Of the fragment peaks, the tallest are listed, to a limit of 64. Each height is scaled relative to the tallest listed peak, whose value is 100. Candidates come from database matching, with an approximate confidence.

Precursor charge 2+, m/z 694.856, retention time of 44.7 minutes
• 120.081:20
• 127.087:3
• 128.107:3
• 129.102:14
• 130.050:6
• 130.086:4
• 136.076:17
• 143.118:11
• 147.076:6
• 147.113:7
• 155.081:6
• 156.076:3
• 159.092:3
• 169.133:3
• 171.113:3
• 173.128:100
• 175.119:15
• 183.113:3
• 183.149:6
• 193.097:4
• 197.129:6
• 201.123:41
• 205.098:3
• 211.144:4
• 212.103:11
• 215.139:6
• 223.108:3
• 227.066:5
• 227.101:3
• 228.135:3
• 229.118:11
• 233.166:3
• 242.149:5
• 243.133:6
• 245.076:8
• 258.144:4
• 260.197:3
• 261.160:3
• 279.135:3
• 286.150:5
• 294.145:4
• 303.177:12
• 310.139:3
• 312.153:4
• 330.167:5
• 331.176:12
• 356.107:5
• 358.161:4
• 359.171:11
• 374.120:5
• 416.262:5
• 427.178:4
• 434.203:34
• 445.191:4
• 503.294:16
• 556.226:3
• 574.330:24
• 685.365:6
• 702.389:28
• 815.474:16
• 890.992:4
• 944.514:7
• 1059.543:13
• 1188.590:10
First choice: SLEDELQASIQR - confident, 99%
Theoretical neutral mass: 1387.6943 Da; Explained intensity: 60%; Cleavages seen: 10 of 11; Source protein: Sideroflexin-1 (Sfxn1, Q99JR1); Residues: 297-308; Protein's organism: Mus musculus; Neutral mass: 1387.697 Da
Peak annotations:
173.128 → a2
201.123 → b2
702.389 → y6
574.330 → y5
815.474 → y7
503.294 → y4
175.119 → y1
1059.543 → y9
303.177 → y2
1188.590 → y10
245.076 → int ED
944.514 → y8
215.139 → int LE-CO
685.365 → y6-NH3
243.133 → int LE
356.107 → int EDE-H2O
227.066 → int ED-H2O
374.120 → int EDE
330.167 → b3
286.150 → y2-NH3
416.262 → y3
242.149 → int LQ
358.161 → int LED
312.153 → b3-H2O
445.191 → b4
427.178 → b4-H2O
183.113 → b2-H2O
556.226 → b5-H2O

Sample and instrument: Derived from Mus musculus. The sample: material: kidney mitochondrial membranes; genotype: Ndufs4 knockout (-/-); health: Leigh syndrome model; time: age 4-5 weeks. Digestion of the proteins employed trypsin. The measurements used Q Exactive HF as the mass spectrometer and HCD for fragmentation.